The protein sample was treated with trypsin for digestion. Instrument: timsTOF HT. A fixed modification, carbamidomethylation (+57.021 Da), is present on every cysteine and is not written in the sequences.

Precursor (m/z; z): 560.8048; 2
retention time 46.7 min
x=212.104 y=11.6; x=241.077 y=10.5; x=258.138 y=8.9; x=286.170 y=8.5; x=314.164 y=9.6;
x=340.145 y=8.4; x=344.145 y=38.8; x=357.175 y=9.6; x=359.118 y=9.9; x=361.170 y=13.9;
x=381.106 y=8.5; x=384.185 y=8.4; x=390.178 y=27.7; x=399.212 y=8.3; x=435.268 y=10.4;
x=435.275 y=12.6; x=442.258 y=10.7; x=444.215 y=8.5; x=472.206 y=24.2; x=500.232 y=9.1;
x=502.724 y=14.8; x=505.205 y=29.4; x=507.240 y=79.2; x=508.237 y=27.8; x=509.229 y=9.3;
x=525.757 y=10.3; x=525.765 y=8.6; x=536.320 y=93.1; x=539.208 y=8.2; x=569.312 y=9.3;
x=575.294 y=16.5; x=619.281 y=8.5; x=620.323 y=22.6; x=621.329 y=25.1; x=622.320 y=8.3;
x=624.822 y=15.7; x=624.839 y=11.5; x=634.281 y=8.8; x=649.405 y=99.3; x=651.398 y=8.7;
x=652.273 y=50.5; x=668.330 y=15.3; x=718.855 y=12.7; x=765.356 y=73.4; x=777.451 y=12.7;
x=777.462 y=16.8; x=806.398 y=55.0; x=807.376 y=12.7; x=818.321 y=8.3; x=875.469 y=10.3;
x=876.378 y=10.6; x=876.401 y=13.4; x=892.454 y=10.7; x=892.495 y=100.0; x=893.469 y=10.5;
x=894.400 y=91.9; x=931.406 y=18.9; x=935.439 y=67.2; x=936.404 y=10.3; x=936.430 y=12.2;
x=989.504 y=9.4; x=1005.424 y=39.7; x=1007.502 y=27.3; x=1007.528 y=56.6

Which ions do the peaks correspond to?
  344.145 b(3)
  357.175 int(DQI)
  359.118 int(DDQ)
  435.268 y(3)
  472.206 b(4)
  536.320 y(4)
  649.405 y(5)
  668.330 b(6)-H2O
  777.462 y(6)
  875.469 y(7)-NH3
  892.495 y(7)
  989.504 y(8)-H2O
  1007.528 y(8)

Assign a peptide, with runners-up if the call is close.
* LDDQITLFR [99%]

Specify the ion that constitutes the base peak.
The peak at m/z 892.495 comes from y(7), that is, the last 7 residues (DQITLFR), charge 1+.

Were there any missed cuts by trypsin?
No missed cleavages.

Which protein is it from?
Transcription regulator TrmB N-terminal domain-containing protein (NEF87_001274, A0ABY6HQY6), residues 771 to 779.

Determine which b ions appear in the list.
b3 and b4.